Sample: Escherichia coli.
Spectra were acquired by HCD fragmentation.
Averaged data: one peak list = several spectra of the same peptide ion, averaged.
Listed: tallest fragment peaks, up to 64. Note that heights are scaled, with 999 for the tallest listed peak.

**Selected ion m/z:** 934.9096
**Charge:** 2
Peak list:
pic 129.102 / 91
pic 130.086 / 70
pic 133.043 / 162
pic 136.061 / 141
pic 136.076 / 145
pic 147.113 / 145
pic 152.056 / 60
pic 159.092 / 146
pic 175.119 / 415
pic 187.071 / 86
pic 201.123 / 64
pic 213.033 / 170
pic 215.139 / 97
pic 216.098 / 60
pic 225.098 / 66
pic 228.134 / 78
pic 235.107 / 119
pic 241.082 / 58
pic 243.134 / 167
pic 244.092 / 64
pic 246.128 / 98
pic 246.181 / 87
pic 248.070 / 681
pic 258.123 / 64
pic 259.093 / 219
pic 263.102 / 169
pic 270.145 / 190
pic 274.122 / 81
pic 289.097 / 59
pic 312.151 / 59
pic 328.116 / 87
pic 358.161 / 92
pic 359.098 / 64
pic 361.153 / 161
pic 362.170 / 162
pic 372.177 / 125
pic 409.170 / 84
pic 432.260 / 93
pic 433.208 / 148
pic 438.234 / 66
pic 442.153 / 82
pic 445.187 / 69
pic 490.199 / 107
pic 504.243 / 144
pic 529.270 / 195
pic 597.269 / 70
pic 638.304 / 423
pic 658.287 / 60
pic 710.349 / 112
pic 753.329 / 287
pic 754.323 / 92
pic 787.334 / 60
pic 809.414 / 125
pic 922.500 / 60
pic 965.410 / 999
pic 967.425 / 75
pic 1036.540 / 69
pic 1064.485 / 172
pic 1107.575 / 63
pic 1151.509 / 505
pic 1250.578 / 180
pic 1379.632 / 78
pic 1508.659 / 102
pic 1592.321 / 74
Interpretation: SC[Carbamidomethyl]IEEVSVPDDNWYR (secure, 99%)
Mods: carbamidomethylation on C2 | Molecular formula: C80H117N21O29S | Theoretical neutral mass: 1867.8047 Da | Cleavages seen: 10 of 14 | Protein match: Cyclopropane-fatty-acyl-phospholipid synthase (cfa, P0A9H7) | Residues: 4-18 | Organism: Escherichia coli
Fragment annotation: y7 at 965.410; b2 at 248.070; y9 at 1151.509; y4 at 638.304; y1 at 175.119; y5 at 753.329; internal-EE at 259.093; y10 at 1250.578; y8 at 1064.485; internal-IE at 243.134; C(cam) immonium at 133.043; b3 at 361.153; W immonium at 159.092; Y immonium at 136.076; internal-IEE at 372.177; b4 at 490.199; y12 at 1508.659; internal-C[Carbamidomethyl]I-CO at 246.128; internal-IE-CO at 215.139; internal-EEV at 358.161; y5 13C at 754.323; internal-PDD at 328.116; internal-PDDN at 442.153; internal-C[Carbamidomethyl]I at 274.122; y11 at 1379.632; internal-EEVS at 445.187; b7-H2O at 787.334; internal-VPD at 312.151; internal-EE-H2O at 241.082